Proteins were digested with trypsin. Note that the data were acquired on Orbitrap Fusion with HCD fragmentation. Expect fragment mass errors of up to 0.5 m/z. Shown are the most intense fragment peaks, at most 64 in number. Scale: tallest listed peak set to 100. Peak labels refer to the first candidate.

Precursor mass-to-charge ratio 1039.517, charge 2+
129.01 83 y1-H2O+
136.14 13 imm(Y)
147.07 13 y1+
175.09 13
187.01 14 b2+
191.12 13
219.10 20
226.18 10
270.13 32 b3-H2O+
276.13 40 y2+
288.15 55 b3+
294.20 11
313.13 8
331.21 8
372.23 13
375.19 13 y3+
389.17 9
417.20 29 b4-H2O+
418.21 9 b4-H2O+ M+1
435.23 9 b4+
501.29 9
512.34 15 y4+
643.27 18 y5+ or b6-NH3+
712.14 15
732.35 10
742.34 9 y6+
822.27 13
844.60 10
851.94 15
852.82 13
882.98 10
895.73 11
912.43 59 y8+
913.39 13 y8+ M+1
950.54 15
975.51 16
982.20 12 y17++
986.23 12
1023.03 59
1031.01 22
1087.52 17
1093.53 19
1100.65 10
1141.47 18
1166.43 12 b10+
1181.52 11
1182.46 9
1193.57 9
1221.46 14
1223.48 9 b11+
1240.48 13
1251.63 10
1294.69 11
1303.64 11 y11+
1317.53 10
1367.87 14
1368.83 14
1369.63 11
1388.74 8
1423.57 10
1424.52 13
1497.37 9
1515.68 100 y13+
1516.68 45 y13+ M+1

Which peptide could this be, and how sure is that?
DATFKPDYLDGLVMHVEK [99%]

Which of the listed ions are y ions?
y1, y2, y3, y4, y6, y8, y11, y13 and y17.

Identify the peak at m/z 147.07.
For m/z 147.07, the assignment is y1+: the last residue (K), charge 1+.

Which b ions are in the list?
b2, b3, b4, b10 and b11.

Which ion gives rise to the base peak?
Peak at m/z 1515.68, assigned y13+: the last 13 residues (PDYLDGLVMHVEK), charge 1+.